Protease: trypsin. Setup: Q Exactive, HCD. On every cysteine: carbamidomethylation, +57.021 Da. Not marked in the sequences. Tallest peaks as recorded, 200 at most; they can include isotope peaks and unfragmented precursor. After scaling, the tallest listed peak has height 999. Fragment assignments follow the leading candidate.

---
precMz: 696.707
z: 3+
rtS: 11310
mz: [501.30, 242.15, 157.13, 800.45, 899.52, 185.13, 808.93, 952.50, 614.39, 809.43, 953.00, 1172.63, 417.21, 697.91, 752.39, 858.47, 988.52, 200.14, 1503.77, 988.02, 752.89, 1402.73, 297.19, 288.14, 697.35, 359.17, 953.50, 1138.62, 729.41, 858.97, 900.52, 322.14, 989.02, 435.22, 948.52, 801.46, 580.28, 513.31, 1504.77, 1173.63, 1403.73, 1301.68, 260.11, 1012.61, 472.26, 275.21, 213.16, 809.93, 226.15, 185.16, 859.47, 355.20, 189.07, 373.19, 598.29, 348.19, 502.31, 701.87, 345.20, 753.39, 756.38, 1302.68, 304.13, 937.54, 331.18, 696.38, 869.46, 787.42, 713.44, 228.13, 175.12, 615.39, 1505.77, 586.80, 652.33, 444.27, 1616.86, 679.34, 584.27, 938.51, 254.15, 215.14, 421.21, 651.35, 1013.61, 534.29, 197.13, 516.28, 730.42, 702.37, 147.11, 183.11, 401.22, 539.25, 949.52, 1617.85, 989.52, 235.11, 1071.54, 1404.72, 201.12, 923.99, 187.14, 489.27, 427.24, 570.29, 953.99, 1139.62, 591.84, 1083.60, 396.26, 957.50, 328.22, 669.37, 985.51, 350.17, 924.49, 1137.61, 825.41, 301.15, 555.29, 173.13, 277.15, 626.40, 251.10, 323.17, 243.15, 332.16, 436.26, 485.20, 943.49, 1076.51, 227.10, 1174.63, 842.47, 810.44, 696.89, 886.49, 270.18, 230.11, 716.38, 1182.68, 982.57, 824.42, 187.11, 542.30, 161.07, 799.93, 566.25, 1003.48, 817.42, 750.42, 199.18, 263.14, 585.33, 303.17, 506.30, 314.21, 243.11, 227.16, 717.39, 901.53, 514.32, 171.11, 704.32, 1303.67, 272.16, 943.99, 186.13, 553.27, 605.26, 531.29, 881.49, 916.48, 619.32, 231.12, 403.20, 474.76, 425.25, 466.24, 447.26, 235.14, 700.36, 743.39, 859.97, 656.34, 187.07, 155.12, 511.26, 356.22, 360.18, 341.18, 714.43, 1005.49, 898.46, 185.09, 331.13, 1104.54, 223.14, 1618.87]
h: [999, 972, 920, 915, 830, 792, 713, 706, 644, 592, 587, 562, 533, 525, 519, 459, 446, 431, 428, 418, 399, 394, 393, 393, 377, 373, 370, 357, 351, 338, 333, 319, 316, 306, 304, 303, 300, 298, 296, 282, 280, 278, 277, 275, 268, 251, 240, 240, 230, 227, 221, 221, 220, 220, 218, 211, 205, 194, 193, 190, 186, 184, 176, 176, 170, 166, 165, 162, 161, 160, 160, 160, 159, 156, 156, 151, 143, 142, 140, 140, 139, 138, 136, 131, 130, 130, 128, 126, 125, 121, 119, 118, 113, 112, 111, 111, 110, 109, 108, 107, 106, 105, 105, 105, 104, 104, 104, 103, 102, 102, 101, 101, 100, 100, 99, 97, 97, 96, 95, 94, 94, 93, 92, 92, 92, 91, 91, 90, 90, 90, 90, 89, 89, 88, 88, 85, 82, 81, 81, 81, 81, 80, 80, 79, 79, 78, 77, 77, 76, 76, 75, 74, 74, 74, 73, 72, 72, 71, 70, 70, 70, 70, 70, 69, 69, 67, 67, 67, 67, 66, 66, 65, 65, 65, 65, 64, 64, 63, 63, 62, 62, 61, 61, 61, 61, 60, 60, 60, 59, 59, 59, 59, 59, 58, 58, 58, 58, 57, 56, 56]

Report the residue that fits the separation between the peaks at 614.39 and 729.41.
Here the gap is 115.02, a match for aspartate (D) with its residue mass of 115.03.

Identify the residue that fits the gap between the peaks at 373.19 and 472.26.
The spacing of 99.07 matches valine (V), whose residue mass is 99.07.

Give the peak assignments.
147.11 = y1 | 275.21 = y2 | 501.30 = y4 | 614.39 = y5 | 729.41 = y6 | 800.45 = y7 | 899.52 = y8 | 1012.61 = y9 | 1172.63 = y10 | 1301.68 = y11 | 651.35 = y11++ | 1402.73 = y12 | 701.87 = y12++ | 1503.77 = y13 | 752.39 = y13++ | 1616.86 = y14 | 808.93 = y14++ | 858.47 = y15++ | 923.99 = y16++ | 952.50 = y17++ | 988.02 = y18++ | 185.13 = b2 | 242.15 = b3 | 373.19 = b4 | 472.26 = b5 | 916.48 = b9 | 1076.51 = b10 | 799.93 = y14-H2O++ | 943.49 = y17-H2O++ | 898.46 = b9-H2O | 157.13 = a2 | 345.20 = a4 | 444.27 = a5 | 161.07 = GM-CO internal | 171.11 = VA internal | 185.16 = VL-CO internal | 187.07 = AD internal | 187.14 = LT-CO internal | 189.07 = GM internal | 197.13 = LT-H2O internal | 213.16 = VL internal | 215.14 = LT internal | 227.10 = PE internal | 231.12 = MV internal | 260.11 = AGM internal | 288.14 = GMV internal | 314.21 = VLT internal | 355.20 = PEK internal | 359.17 = AGMV internal | 401.22 = GMVL internal | 186.13 = b2 13C | 243.15 = b3 13C | 360.18 = AGMV internal 13C | 615.39 = y5 13C | 702.37 = y12++ 13C | 730.42 = y6 13C | 752.89 = y13++ 13C | 753.39 = y13++ 13C2 | 801.46 = y7 13C | 809.43 = y14++ 13C | 809.93 = y14++ 13C2 | 810.44 = y14++ 13C3 | 858.97 = y15++ 13C | 859.47 = y15++ 13C2 | 859.97 = y15++ 13C3 | 900.52 = y8 13C | 901.53 = y8 13C2 | 924.49 = y16++ 13C | 943.99 = y17-H2O++ 13C | 953.00 = y17++ 13C | 953.50 = y17++ 13C2 | 953.99 = y17++ 13C3 | 988.52 = y18++ 13C | 989.02 = y18++ 13C2 | 989.52 = y18++ 13C3 | 1013.61 = y9 13C | 1173.63 = y10 13C | 1174.63 = y10 13C2 | 1302.68 = y11 13C | 1403.73 = y12 13C | 1404.72 = y12 13C2 | 1504.77 = y13 13C | 1505.77 = y13 13C2

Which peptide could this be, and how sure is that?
{"IAGMVLTTECIVADLPEKK": "firm, 99%"}